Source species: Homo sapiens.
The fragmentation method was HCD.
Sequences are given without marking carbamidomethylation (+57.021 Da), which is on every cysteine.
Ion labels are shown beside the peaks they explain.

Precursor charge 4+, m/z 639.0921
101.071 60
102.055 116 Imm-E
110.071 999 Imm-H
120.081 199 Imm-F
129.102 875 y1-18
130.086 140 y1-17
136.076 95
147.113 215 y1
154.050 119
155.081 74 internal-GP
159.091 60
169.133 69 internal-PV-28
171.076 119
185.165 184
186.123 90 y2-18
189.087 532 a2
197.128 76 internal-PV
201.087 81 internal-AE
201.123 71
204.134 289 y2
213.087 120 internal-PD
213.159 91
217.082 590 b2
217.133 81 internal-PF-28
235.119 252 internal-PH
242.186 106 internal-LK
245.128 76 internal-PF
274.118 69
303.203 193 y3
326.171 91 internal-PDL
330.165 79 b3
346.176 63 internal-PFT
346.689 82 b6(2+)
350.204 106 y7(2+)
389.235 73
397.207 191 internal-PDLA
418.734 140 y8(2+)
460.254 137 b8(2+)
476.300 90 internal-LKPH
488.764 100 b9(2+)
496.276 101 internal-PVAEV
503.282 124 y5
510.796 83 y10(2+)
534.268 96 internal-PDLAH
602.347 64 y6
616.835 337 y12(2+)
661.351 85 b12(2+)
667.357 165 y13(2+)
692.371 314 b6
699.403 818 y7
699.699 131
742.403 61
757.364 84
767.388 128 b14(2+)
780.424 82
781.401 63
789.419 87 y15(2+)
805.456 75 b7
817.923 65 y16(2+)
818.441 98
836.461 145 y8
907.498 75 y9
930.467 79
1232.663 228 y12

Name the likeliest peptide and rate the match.
SELKPHINGPFTPDLAHPVAEVGK - firm